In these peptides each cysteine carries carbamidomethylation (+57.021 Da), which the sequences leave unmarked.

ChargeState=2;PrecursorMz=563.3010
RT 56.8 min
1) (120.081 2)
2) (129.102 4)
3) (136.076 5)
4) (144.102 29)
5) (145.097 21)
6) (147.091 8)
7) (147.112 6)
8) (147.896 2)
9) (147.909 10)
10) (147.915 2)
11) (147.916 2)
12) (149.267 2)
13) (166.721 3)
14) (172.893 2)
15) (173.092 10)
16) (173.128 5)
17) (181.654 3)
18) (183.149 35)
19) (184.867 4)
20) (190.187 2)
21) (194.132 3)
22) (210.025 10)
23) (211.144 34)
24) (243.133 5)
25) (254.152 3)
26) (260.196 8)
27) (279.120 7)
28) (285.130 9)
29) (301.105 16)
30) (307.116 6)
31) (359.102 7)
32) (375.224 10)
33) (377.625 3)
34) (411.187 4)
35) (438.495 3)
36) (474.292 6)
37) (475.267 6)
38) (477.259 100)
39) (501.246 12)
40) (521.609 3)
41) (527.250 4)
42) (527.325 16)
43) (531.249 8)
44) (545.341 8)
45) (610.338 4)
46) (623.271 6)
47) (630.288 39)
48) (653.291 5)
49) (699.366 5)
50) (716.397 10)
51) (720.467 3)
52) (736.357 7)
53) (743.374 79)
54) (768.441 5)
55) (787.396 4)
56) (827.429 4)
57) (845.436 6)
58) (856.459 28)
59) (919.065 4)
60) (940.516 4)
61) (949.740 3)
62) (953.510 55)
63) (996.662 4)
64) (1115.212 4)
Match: TAPLIEYYR
Posterior probability: 0.99
PTMs: none; Molecular formula: C53H80N12O15; Theoretical neutral mass: 1124.5866 Da; Backbone bonds with an ion: 5 of 8; Neutral mass: 1124.587 Da
Ion assignments: 501.25 y3, 630.29 y4, 743.37 y5, 856.46 y6, 953.51 y7, 477.26 y7++, 173.09 b2, 145.10 a2, 183.15 internal PL-CO, 211.14 internal PL, 243.13 internal IE, 136.08 imm. Y

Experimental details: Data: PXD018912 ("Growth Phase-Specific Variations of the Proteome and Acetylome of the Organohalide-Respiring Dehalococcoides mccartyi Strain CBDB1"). Biological source: Dehalococcoides mccartyi CBDB1. The sample: strain: CBDB1; material: cells; medium: carbonate-buffered synthetic medium with acetate, hydrogen and 1,2,3-trichlorobenzene. Digestion protease: trypsin.